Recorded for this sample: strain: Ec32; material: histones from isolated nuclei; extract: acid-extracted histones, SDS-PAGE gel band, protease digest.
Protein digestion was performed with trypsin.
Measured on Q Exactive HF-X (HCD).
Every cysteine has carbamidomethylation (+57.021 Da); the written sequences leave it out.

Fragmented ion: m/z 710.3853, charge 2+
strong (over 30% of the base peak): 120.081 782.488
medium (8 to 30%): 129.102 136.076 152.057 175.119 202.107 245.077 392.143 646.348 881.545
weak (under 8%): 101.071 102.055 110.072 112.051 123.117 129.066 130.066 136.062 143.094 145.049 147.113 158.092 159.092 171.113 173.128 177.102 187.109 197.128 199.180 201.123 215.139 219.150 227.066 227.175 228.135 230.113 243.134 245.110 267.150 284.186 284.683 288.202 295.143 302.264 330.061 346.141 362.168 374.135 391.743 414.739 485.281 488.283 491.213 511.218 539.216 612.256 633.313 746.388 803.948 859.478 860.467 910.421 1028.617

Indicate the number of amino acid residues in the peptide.
12 residues long.

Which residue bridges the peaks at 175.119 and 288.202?
Measured gap 113.083 versus residue mass 113.084: a match to leucine or isoleucine (L/I).

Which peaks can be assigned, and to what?
175.119 → y1 +R
288.202 → y2 +I
782.488 → y7
391.743 → y7^2
881.545 → y8 +V
1028.617 → y9 +F
245.077 → b2 +ED
392.143 → b3 +F
539.216 → b4 +F
158.092 → y1-17
227.066 → b2-18
374.135 → b3-18
102.055 → a1
511.218 → a4
171.113 → GI internal
197.128 → VP internal
199.180 → LI-28 internal
227.175 → LI internal
228.135 → IN internal
267.150 → FF-28 internal
295.143 → FF internal
120.081 → imm(F)

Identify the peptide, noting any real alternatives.
EDFFVPGINLIR
How sure: secure

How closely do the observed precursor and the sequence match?
We calculate m/z 710.3852, so the error is +0.2 ppm.

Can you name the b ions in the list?
b2, b3 and b4.

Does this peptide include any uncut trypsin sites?
No missed cleavages.